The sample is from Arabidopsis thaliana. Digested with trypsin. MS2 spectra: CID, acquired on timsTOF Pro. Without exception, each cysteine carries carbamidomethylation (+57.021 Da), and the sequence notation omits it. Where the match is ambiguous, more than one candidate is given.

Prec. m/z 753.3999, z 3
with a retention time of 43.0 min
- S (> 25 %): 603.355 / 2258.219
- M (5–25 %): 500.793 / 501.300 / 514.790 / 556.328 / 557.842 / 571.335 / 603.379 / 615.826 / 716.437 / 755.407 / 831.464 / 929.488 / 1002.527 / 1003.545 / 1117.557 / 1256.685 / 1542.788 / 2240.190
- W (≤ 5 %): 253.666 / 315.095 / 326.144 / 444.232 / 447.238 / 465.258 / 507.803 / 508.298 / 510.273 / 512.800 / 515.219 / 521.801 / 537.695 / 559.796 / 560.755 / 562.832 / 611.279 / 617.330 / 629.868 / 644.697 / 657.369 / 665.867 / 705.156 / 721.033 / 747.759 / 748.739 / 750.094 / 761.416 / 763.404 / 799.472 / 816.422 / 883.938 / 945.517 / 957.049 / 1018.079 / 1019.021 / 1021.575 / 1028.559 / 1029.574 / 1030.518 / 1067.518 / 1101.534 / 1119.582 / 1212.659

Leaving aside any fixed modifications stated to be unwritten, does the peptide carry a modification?
No modifications to list.

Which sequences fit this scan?
  SEKVKDEIVLDGNDIELVSR, probability 99%

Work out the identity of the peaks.
2258.219 = precursor, 603.355 = y5, 514.790 = b9++, 571.335 = b10++, 1256.685 = b11, 1542.788 = b14, 716.437 = y6, 831.464 = y7, 929.488 = b8, 615.826 = y11++, 1002.527 = y9, 1117.557 = y10, 945.517 = y8, 816.422 = b7, 465.258 = b8++, 657.369 = b12++, 883.938 = b16-H2O++, 1021.575 = y18++, 1028.559 = b9

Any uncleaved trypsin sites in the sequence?
2, C-terminal to K3 and K5.

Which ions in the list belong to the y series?
y5, y6, y7, y8, y9, y10, y11 and y18.

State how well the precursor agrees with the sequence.
That is an error of -1.0 ppm, since the calculated m/z is 753.4007.